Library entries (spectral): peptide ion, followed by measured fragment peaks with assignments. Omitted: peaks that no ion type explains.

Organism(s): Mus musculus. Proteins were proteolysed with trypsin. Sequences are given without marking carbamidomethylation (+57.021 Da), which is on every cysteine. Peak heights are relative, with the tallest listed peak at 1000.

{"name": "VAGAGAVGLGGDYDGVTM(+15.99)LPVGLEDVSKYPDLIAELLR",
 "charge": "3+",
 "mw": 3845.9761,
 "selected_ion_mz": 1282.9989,
 "peak_list": [[171.113, 121, "b2"], [175.119, 188, "y1"], [228.134, 344, "b3"], [254.150, 167, "int PVG"], [257.124, 302, "int AGAG"], [271.176, 188, "y2-17"], [299.171, 179, "b4"], [328.199, 195, "a5"], [356.193, 356, "b5"], [399.235, 568, "a6"], [401.288, 132, "y3"], [409.219, 187, "b6-18"], [427.228, 1000, "b6"], [498.305, 294, "a7"], [508.289, 207, "b7-18"], [526.298, 379, "b7"], [565.309, 129, "b8-18"], [583.320, 179, "b8"], [601.367, 159, "y5"], [678.393, 134, "b9-18"], [696.404, 149, "b9"], [827.534, 344, "y7"], [966.031, 157, "y17(2+)"], [966.527, 236, "y17(2+) isotope"], [1039.615, 846, "y9"], [1064.090, 503, "y19(2+)"], [1064.591, 922, "y19(2+) isotope"], [1120.632, 135, "y20(2+)"], [1202.678, 414, "y10"], [1244.672, 190, "y22(2+)"], [1245.171, 390, "y22(2+) isotope"], [1322.710, 115, "y24(2+)"], [1330.777, 128, "y11"], [1417.802, 250, "y12"], [2127.158, 162, "y19"]]}
Chance of being right: 99%

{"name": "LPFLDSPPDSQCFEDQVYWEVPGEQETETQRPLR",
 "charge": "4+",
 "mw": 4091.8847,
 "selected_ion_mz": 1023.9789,
 "peak_list": [[120.081, 206, "immonium F"], [133.043, 38, "immonium C(cam)"], [136.076, 54, "immonium Y"], [159.092, 41, "immonium W"], [175.119, 50, "y1"], [211.145, 31, "b2"], [244.092, 50, "int DQ"], [277.118, 53, "int FE"], [280.111, 28, "int CF-28"], [308.105, 32, "int CF"], [316.129, 32, "int WE"], [350.150, 48, "int YW"], [355.125, 29, "int EDQ-18"], [358.213, 68, "b3"], [373.135, 34, "int EDQ"], [385.256, 33, "y3"], [392.143, 34, "int FED"], [437.149, 44, "int CFE"], [473.239, 45, "int PFLD"], [479.194, 52, "int YWE"], [552.177, 44, "int CFED"], [586.323, 95, "b5"], [629.333, 32, "y10(2+)"], [655.344, 38, "b6-18"], [673.355, 144, "b6"], [770.889, 497, "y13(2+)"], [820.423, 227, "y14(2+)"], [875.942, 49, "y15-18(2+)"], [884.944, 318, "y15(2+)"], [977.985, 507, "y16(2+)"], [982.488, 87, "b9"], [1051.505, 37, "b10-18"], [1059.516, 1000, "y17(2+)"], [1069.517, 37, "b10"], [1109.050, 214, "y18(2+)"], [1173.083, 72, "y19(2+)"], [1179.570, 46, "b11-18"], [1197.580, 115, "b11"], [1230.597, 107, "y20(2+)"], [1286.604, 29, "y21-17(2+)"], [1295.117, 73, "y21(2+)"], [1357.614, 81, "b12"], [1368.650, 50, "y22(2+)"], [1504.682, 38, "b13"], [1523.753, 33, "y13-17"]]}
Chance of being right: 95%